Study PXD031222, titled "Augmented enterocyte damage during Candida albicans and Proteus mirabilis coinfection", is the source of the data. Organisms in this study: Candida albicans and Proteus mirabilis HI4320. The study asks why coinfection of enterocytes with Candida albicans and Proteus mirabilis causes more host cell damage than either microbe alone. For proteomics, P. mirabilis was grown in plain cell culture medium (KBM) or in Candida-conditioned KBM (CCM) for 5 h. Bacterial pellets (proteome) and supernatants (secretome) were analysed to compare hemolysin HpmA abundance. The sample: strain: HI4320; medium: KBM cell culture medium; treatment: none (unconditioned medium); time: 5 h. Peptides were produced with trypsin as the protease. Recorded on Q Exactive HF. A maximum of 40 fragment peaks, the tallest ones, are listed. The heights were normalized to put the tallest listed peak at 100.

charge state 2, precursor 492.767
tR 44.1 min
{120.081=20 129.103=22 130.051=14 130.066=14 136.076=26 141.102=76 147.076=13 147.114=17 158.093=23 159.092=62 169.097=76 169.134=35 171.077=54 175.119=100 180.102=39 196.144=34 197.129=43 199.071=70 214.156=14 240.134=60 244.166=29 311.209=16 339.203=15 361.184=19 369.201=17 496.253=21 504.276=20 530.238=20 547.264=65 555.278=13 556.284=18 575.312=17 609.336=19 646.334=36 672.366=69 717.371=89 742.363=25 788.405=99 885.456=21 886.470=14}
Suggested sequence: VPAAVWGER, secure
Calculated mass: 983.5189 Da
Bonds covered: 7 of 8
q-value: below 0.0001
Organism: Proteus mirabilis
Observed mass: 983.519 Da
Order not shown by the fragments: G7-E8
Marked peaks:
{120.081=20[unassigned] 129.103=22[unassigned] 130.051=14[unassigned] 130.066=14[unassigned] 136.076=26[unassigned] 141.102=76[internal PA-CO] 147.076=13[unassigned] 147.114=17[unassigned] 158.093=23[y1-NH3+] 159.092=62[imm(W)] 169.097=76[internal PA] 169.134=35[a2+] 171.077=54[unassigned] 175.119=100[y1+] 180.102=39[unassigned] 196.144=34[unassigned] 197.129=43[b2+] 199.071=70[unassigned] 214.156=14[unassigned] 240.134=60[internal PAA] 244.166=29[unassigned] 311.209=16[a4+] 339.203=15[b4+] 361.184=19[y3+] 369.201=17[unassigned] 496.253=21[unassigned] 504.276=20[unassigned] 530.238=20[y4-NH3+] 547.264=65[y4+] 555.278=13[unassigned] 556.284=18[unassigned] 575.312=17[unassigned] 609.336=19[unassigned] 646.334=36[y5+] 672.366=69[unassigned] 717.371=89[y6+] 742.363=25[unassigned] 788.405=99[y7+] 885.456=21[y8+] 886.470=14[unassigned]}